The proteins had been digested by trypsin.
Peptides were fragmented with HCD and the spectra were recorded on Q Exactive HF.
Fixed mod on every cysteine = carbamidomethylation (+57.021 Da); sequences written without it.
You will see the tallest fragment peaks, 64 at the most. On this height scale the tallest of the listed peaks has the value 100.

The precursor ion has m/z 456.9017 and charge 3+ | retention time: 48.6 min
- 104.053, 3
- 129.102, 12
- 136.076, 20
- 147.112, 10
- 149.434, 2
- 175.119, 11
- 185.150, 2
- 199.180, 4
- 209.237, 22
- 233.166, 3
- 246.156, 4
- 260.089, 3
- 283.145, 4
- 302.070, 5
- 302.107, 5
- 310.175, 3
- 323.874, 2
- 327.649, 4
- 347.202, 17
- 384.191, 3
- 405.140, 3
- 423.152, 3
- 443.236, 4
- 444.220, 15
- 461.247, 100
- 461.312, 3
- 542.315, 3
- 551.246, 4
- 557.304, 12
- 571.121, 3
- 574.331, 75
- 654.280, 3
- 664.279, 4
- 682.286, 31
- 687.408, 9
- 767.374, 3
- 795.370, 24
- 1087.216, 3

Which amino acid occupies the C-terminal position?
It is arginine (R).

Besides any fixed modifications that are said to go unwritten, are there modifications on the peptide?
The answer is no.

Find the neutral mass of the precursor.
Subtract 1.00728 from the m/z and multiply the result by 3: 1367.683 Da.

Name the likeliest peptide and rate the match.
#1 MKDGSYIINTAR (0.98)

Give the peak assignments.
- immonium M, 104.053
- immonium Y, 136.076
- y1, 175.119
- y2, 246.156
- internal DGS, 260.089
- y3, 347.202
- internal DGSY, 423.152
- y4-H2O, 443.236
- y4-NH3, 444.220
- y4, 461.247
- y5-NH3, 557.304
- y5, 574.331
- b6-H2O, 664.279
- b6, 682.286
- y6, 687.408
- a7, 767.374
- b7, 795.370

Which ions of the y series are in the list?
y1, y2, y3, y4, y5 and y6.

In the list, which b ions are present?
b6 and b7.

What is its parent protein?
Lactate dehydrogenase (BSQ49_06755, A0A3S6QQF8, Liquorilactobacillus hordei), residues 223 to 234.